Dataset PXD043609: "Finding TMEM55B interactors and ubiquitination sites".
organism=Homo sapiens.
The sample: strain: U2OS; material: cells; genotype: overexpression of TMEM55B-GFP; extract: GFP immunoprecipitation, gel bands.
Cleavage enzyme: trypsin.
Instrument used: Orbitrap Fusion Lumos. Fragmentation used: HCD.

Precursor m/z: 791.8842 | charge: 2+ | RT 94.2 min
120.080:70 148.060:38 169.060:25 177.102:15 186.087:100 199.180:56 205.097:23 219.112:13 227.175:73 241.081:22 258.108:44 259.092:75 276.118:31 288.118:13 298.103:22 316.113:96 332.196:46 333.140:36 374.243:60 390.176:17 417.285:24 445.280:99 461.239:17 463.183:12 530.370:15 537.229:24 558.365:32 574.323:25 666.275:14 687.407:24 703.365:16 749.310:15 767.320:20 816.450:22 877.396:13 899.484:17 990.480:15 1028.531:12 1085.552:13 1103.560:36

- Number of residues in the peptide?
  Number of residues: 14.

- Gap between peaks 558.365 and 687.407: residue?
  The gap comes to 129.042. The residue that fits is glutamate (E), residue mass 129.043.

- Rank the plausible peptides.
  #1 LLFAIEETEGFGQE [99%]

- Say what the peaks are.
  186.09 = int. GQ; 445.28 = b4; 316.11 = y3-NH3; 259.09 = y2-NH3; 227.18 = b2; 120.08 = imm. F; 374.24 = b3; 199.18 = a2; 332.20 = int. LFA; 258.11 = y2-H2O; 148.06 = y1; 1103.56 = b10; 333.14 = y3; 558.37 = b5; 276.12 = y2; 537.23 = y5; 687.41 = b6; 417.29 = a4; 205.10 = int. GF; 816.45 = b7; 767.32 = y7; 461.24 = int. FAIE; 390.18 = int. GFGQ; 899.48 = b8-H2O; 530.37 = a5; 749.31 = y7-H2O; 177.10 = int. GF-CO; 666.28 = y6; 1085.55 = b10-H2O; 219.11 = int. FA; 288.12 = int. TEG; 1028.53 = b9-H2O; 463.18 = y4-NH3

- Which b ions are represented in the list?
  b2, b3, b4, b5, b6, b7 and b10.